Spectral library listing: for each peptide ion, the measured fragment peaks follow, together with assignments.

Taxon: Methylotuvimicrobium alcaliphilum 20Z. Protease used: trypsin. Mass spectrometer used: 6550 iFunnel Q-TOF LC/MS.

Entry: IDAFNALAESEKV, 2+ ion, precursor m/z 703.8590
72.0795 8 immonium V
86.0962 100 immonium L/I
102.0550 10 immonium E
120.0795 21 immonium F
129.1020 45
136.0736 17
137.0791 8
143.1157 10
156.0768 10
185.1642 9
186.1221 8
193.1113 7
201.1236 21 a2
213.1598 8
216.0973 22
219.1108 12
229.1168 30 b2
244.0900 9
246.1783 23 y2
262.1167 13
300.1541 35 b3
303.1764 9
308.1649 15
357.1765 8
363.1986 8
364.6513 7
402.1989 9
419.2269 16 a4
421.2028 8
427.2924 8
447.2214 10 b4
448.2194 13
456.2323 11
462.2598 16 y4
481.2475 9
559.5919 8
561.2623 8 b5
591.3030 20 y5
615.2702 9 b6-NH3
616.2783 11
639.3065 8
641.0004 9
660.9932 9
662.3328 12 y6
694.8696 8
696.3271 7
699.6783 9
699.9984 9
705.8417 74
706.4036 58
707.3232 12
775.4176 7 y7
776.4219 19
816.4184 9 b8
846.4507 23 y8
869.9160 7
880.4191 7
910.4686 7
935.9697 12
960.4987 16 y9
1107.5630 9 y10
1122.4812 9
1178.6006 9 y11
1179.6067 13
Assignment confidence: high

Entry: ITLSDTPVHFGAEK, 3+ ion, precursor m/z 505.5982
70.0651 7 immonium P
72.0803 23 immonium V
74.0606 5 y1++
86.0972 100 immonium L/I
88.0381 4 immonium D
101.0693 3
120.0799 5 immonium F
129.1010 6 y1-H2O
130.0473 4
142.1225 4
147.0985 8
187.1436 32 a2
197.1274 4 b2-H2O
200.1377 6
201.1233 5 internal LS
215.1383 32 b2
231.1694 16
244.1295 6
249.1597 7
263.1376 9
277.1548 7
284.1595 4
304.1130 3 internal SDT
310.2134 4 b3-H2O
337.8333 4
358.1729 6
376.2219 14
379.6871 3
381.5088 3
401.7214 3
415.7290 3
443.1977 4
455.2307 3
462.2129 5
464.5744 3
467.9002 3
493.2593 12 y9++
498.9022 3
499.5987 3 prec-H2O+++
499.9334 3 prec-H2O+++ M+1
500.2651 3 prec-H2O+++ M+2
500.9156 5
507.2838 29
507.7978 3
508.3096 11
511.2316 3
542.2731 3
551.2746 4 y5
571.7568 4
572.5469 3
594.2884 12 y11++
597.8481 3
602.2770 5
609.2864 7
624.6340 3
641.8292 5 y12-H2O++
650.8282 26 y12++
674.8261 4
692.3464 3 y13-H2O++
693.3486 4
701.3539 14 y13++
701.8562 14 y13++ M+1
706.8331 3
884.4625 4 y8
Assignment confidence: high

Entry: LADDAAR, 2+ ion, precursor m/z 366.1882
84.0438 9
86.0981 100 immonium L/I
87.0998 8 immonium L/I M+1
101.0712 7
102.0557 4
115.0877 9
120.0807 4
127.0493 5
129.1020 14
146.0948 3
147.1131 5
156.0762 11
157.1241 52
158.0938 5 y1-NH3
173.0916 4
175.0725 5
185.1271 38 b2
187.0991 9
201.1232 5
215.1410 4
225.0964 5
229.1542 4
230.1078 4
235.1085 4
244.1550 5
246.1219 4
268.1292 4
281.1188 7
289.1344 9
300.1567 4 b3
303.6537 4
310.0996 4
312.1533 4
317.1914 8 y3
323.1226 4
345.6803 4
350.1380 4
352.1497 6
356.6948 4
357.1942 7
359.1907 5
361.5109 4
362.4387 5
368.2132 45
368.7100 8
369.2053 39
391.1865 4
397.8470 6
415.1687 4
432.2216 7 y4
434.2238 3
444.2190 4
460.2392 3
461.2455 4
468.1767 4
484.7263 6
486.7481 4
493.2279 6
517.2645 4
533.3062 6
547.2479 61 y5
549.2787 5
560.3054 8
618.2829 17 y6
Assignment confidence: fairly high

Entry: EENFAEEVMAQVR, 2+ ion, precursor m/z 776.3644
70.0649 31
72.0802 96 immonium V
74.0591 33
86.0959 47
102.0547 46 a1
120.0792 31 immonium F
133.0596 24
143.1180 21
165.0512 19
171.1323 33
175.1177 21 y1
185.0918 22
187.1066 17
217.1358 44
229.1206 28
243.0909 34
244.1312 21
259.0907 40 b2
261.0933 25
262.1178 37
272.1700 17
274.1883 47 y2
284.1933 30
298.2118 18
313.2216 30
344.1274 27
355.1263 28 b3-H2O
373.1399 29 b3
402.2465 28 y3
427.2570 19
443.1941 22
461.2076 31
473.2843 43 y4
474.2348 46
502.2007 23
520.2031 21 b4
542.2595 20
560.2724 26
573.2328 17 b5-H2O
591.2422 23 b5
604.3250 54 y5
703.3925 38 y6
712.3654 17
753.3560 19
759.3500 21
767.3609 21 prec-H2O++
778.0599 24
778.4238 91
778.8586 75
803.9102 18
827.6473 19
832.4329 64 y7
833.4246 26
839.4357 20
888.9594 100
938.4955 74
961.4800 54 y8
988.0299 18
1022.5042 21
1032.5154 57 y9
1034.5144 21
1039.0482 18
1043.0240 30
1179.5830 22 y10
Assignment confidence: fairly high

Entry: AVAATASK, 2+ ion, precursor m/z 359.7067
72.0809 10 immonium V
74.0602 2 immonium T
84.0431 4
86.0963 8
87.0555 3
117.0541 4
118.0837 2
129.1029 2 y1-H2O
133.0585 3
143.1178 100 a2
147.0853 21
149.1124 2
157.1373 2
158.0898 3
159.0861 3
171.1121 67 b2
174.1319 3
175.1149 4
187.1412 3
195.1095 2
200.1375 3
201.0846 2
215.1396 9
216.1353 2 y2-H2O
226.1163 3
234.1299 6
242.1486 6 b3
252.1351 3
265.6486 2 y6-H2O++
274.1412 2
281.6383 2
293.1262 2
305.1815 4 y3
306.1700 5
308.1700 2
319.1982 3
324.1907 5 y7++
325.1713 2
329.1789 4
337.1458 3
342.1783 3
344.1733 2
345.8436 2
346.1518 3
350.6816 3
354.6600 4
361.6714 8
362.1995 91
363.1870 18
386.2362 2
406.2306 7 y4
448.2351 4
459.2014 2
477.2664 11 y5
513.2533 3
529.2712 2
530.2947 4 y6-H2O
547.2702 11
548.3038 84 y6
550.3013 4
605.2650 3
621.3339 2
647.3700 2 y7
648.3710 2
Assignment confidence: high